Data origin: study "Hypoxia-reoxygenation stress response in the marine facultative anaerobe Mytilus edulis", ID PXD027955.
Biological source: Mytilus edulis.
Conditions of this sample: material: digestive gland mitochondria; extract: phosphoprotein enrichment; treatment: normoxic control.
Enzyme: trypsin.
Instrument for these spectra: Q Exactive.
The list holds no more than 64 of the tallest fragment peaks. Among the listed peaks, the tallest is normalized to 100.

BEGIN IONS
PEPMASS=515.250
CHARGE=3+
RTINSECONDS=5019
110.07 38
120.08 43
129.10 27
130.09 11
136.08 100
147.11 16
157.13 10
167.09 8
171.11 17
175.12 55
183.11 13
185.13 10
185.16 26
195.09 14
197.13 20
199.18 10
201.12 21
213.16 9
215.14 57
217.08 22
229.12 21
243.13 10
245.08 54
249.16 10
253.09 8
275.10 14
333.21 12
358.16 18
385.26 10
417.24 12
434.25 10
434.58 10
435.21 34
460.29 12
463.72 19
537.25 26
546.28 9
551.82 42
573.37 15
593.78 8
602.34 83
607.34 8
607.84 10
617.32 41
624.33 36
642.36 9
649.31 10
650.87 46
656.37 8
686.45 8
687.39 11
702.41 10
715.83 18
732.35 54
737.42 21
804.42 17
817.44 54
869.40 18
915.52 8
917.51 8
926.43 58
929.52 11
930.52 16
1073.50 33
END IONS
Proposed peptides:
- IDELFGHN(+0.98)AELER - 99%
Elemental formula: C67H102N18O24; Calculated mass: 1542.7314 Da; Bonds covered: 11 of 12; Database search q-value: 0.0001; Residues the ladder does not order: L11-E12
Fragment matches: 110.07 (immonium H), 120.08 (immonium F), 175.12 (y1+), 201.12 (a2+), 229.12 (b2+), 358.16 (b3+), 417.24 (y3+), 435.21 (y7++), 463.72 (y8++), 537.25 (y9++), 546.28 (y4+), 617.32 (y5+), 649.31 (y11-H2O++), 715.83 (y12++), 732.35 (y6+), 869.40 (y7+), 926.43 (y8+), 1073.50 (y9+)